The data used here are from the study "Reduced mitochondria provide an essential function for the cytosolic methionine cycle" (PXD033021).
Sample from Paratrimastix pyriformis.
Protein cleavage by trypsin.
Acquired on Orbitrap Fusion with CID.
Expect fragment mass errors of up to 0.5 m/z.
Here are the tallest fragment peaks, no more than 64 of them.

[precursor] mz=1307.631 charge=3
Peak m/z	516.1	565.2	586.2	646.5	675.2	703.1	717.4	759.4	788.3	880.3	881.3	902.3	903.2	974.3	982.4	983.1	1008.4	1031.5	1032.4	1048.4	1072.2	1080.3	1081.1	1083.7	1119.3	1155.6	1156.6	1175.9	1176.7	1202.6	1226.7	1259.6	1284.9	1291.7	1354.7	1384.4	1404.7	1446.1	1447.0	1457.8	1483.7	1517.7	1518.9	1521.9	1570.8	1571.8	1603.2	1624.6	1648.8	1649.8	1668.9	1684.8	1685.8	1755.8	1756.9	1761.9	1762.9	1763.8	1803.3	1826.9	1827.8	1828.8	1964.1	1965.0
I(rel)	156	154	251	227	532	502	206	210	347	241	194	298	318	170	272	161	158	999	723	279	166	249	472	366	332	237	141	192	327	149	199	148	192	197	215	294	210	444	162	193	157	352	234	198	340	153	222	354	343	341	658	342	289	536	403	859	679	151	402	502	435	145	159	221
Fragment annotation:
586.2  y6
646.5  b9++
675.2  b4
717.4  y7
759.4  b11++
788.3  b5
880.3  y8
902.3  b6
982.4  y18++
1008.4  y9
1031.5  b7
1032.4  b7 isotope
1048.4  b16++
1083.7  b17++
1119.3  b18++
1155.6  y10
1156.6  y10 isotope
1202.6  y22++
1226.7  y11
1259.6  y23++
1291.7  b9
1354.7  y12
1404.7  b10
1446.1  y26++
1483.7  y13
1517.7  b11
1518.9  b11 isotope
1570.8  y14
1571.8  y14 isotope
1603.2  b26++
1648.8  b12
1649.8  b12 isotope
1684.8  y15
1685.8  y15 isotope
1755.8  y16
1756.9  y16 isotope
1761.9  b13
1762.9  b13 isotope
1803.3  b30++
1826.9  y17
1827.8  y17 isotope
Best match: (+229.16)-ENSDLNEPYLLMLPVHAANSEQAFQYMGPDAAR (secure)
PTMs: a TMT 6/10/11-plex tag on the N-terminus | Calculated mass: 3919.8712 Da | Explained intensity: 71% | Backbone bonds with an ion: 23 of 32 | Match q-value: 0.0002 | Source protein: Ankyrin repeat protein (PAPYR_10338, A0ABQ8U654) | Protein positions: 41-73 | Precursor neutral mass: 3919.871 Da